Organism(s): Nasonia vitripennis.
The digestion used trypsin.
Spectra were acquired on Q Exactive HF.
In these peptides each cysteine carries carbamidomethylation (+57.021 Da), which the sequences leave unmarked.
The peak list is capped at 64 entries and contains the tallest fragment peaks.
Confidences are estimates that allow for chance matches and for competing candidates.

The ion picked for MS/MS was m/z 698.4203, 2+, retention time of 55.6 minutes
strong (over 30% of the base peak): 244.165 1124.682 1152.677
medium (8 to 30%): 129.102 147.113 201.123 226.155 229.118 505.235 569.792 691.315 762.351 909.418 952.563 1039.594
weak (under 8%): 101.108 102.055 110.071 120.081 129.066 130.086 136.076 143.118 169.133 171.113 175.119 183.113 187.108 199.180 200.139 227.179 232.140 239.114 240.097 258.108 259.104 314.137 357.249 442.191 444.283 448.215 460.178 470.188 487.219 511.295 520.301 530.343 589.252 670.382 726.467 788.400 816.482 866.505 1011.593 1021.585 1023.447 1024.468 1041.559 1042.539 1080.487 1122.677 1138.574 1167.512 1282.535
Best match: ILFRPVPESLPK - 0.99
Modifications: none | Formula: C67H110N16O16 | Mass error: -1.8 ppm | Explained intensity: 63% | Bonds covered: 7 of 11 | Source protein: Prohibitin (100114121, A0A7M7QX96) | Residues: 94-105 | Taxon: Nasonia vitripennis | Observed mass: 1394.826 Da
Assigned peaks:
| m/z | ion |
|---|---|
| 147.113 | y1 |
| 244.165 | y2 |
| 357.249 | y3 |
| 444.283 | y4 |
| 670.382 | y6 |
| 866.505 | y8 |
| 227.179 | b2 |
| 530.343 | b4 |
| 726.467 | b6 |
| 952.563 | b8 |
| 1039.594 | b9 |
| 520.301 | b9(2+) |
| 1152.677 | b10 |
| 129.102 | y1-H2O |
| 130.086 | y1-NH3 |
| 226.155 | y2-H2O |
| 1021.585 | b9-H2O |
| 511.295 | b9-H2O(2+) |
| 199.180 | a2 |
| 1011.593 | a9 |
| 1124.682 | a10 |
| 183.113 | internal SL-H2O |
| 201.123 | internal SL |
| 314.137 | internal PES |
| 101.108 | K immonium |
| 102.055 | E immonium |
| 120.081 | F immonium |
Likely also present: LDSGNFAWGSEGR [z=2] - y1 175.119, b2 229.118, y2 232.140, y4 448.215, y5 505.235, y6 691.315, y7 762.351, y8 909.418, y10 1080.487, y11 1167.512